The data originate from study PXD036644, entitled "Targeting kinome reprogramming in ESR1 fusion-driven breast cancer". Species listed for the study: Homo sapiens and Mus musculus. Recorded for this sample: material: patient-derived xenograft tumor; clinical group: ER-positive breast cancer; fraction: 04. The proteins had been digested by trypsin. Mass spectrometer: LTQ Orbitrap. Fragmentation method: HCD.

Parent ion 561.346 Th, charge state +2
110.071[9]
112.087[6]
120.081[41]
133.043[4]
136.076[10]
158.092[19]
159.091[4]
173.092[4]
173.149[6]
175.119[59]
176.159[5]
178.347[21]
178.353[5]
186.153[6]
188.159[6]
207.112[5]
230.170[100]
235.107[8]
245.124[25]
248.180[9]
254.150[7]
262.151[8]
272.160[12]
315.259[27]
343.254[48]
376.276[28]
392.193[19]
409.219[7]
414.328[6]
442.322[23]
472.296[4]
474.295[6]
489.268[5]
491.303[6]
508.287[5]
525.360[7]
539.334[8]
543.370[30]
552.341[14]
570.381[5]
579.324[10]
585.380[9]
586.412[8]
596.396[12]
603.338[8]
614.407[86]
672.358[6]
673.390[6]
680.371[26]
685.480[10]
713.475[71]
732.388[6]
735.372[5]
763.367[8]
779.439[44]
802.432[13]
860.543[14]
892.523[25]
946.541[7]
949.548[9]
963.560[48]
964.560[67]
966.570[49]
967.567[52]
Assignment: (tmt)-LVTAVFSR, probability 0.99
Theoretical neutral mass: 1120.6807 Da
Matched intensity: 62%
Matched peaks:
110.071[9] <unassigned>
112.087[6] <imm. R-NH3>
120.081[41] <imm. F>
133.043[4] <unassigned>
136.076[10] <unassigned>
158.092[19] <y1-NH3>
159.091[4] <unassigned>
173.092[4] <int TA>
173.149[6] <unassigned>
175.119[59] <y1>
176.159[5] <unassigned>
178.347[21] <unassigned>
178.353[5] <unassigned>
186.153[6] <unassigned>
188.159[6] <unassigned>
207.112[5] <int FS-CO>
230.170[100] <cleaved tag>
235.107[8] <int FS>
245.124[25] <y2-NH3>
248.180[9] <unassigned>
254.150[7] <int VTA-H2O>
262.151[8] <y2>
272.160[12] <int VTA>
315.259[27] <a1>
343.254[48] <b1>
376.276[28] <unassigned>
392.193[19] <y3-NH3>
409.219[7] <y3>
414.328[6] <a2>
442.322[23] <b2>
472.296[4] <unassigned>
474.295[6] <unassigned>
489.268[5] <unassigned>
491.303[6] <unassigned>
508.287[5] <y4>
525.360[7] <b3-H2O>
539.334[8] <unassigned>
543.370[30] <b3>
552.341[14] <prec-H2O²⁺>
570.381[5] <unassigned>
579.324[10] <y5>
585.380[9] <unassigned>
586.412[8] <a4>
596.396[12] <b4-H2O>
603.338[8] <unassigned>
614.407[86] <b4>
672.358[6] <unassigned>
673.390[6] <unassigned>
680.371[26] <y6>
685.480[10] <a5>
713.475[71] <b5>
732.388[6] <unassigned>
735.372[5] <unassigned>
763.367[8] <unassigned>
779.439[44] <y7>
802.432[13] <unassigned>
860.543[14] <b6>
892.523[25] <unassigned>
946.541[7] <unassigned>
949.548[9] <unassigned>
963.560[48] <unassigned>
964.560[67] <unassigned>
966.570[49] <unassigned>
967.567[52] <unassigned>